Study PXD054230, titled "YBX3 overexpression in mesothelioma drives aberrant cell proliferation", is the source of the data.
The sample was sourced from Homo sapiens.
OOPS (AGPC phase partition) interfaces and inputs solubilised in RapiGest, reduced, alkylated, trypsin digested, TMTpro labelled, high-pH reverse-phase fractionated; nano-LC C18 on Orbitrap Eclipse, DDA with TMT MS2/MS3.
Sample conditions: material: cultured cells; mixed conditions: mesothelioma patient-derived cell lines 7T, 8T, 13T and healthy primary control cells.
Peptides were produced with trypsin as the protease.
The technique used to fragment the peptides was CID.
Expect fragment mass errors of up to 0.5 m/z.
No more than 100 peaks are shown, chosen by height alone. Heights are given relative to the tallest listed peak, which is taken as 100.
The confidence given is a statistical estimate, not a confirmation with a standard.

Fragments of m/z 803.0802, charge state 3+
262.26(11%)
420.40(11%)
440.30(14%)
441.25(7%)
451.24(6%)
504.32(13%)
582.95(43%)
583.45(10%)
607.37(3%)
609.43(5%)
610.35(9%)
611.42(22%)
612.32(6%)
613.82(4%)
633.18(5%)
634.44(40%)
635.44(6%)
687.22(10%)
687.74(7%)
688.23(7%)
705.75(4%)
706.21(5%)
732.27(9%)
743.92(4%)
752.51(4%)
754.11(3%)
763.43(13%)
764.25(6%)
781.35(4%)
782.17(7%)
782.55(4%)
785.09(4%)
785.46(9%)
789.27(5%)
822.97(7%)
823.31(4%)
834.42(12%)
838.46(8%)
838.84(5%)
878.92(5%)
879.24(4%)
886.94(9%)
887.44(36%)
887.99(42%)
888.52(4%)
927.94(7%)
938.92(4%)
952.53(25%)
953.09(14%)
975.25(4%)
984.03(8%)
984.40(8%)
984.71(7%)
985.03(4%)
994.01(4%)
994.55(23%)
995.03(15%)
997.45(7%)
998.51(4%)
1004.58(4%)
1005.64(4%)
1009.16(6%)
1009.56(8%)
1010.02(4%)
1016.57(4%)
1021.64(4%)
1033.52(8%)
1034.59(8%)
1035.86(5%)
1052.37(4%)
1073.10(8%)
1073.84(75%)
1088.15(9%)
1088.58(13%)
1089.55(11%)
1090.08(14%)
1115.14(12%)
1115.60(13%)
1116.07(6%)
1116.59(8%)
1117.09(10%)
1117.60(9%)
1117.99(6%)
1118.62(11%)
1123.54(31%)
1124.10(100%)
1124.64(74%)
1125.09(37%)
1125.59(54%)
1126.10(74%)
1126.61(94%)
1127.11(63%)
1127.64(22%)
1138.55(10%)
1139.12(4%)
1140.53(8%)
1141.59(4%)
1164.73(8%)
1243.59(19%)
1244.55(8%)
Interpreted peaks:
y2: 262.26
b1: 420.40
y4: 504.32
y7²⁺: 582.95
b3: 634.44
b3 13C: 635.44
y6: 732.27
b4: 763.43
b4 13C: 764.25
y11²⁺: 822.97
b5: 834.42
b9²⁺: 838.46
y12²⁺: 887.44
b11²⁺: 952.53
y14²⁺: 994.55
b6: 997.45
b6 13C: 998.51
b12²⁺: 1009.16
b13²⁺: 1073.84
b14²⁺: 1117.09
y7: 1164.73
b8: 1243.59
b8 13C: 1244.55
Best match: (tmtpro)-DVDEAYMN(deam)K(tmtpro)VELESR (98%)
PTMs: a TMTpro tag on the N-terminus, deamidation on N8 and a TMTpro tag on K9
Precursor mass error: -1.9 ppm
Cleavages seen: 11 of 14
Taxon: Homo sapiens
Order not shown by the fragments: V2-D3, M7-N8, V10-E11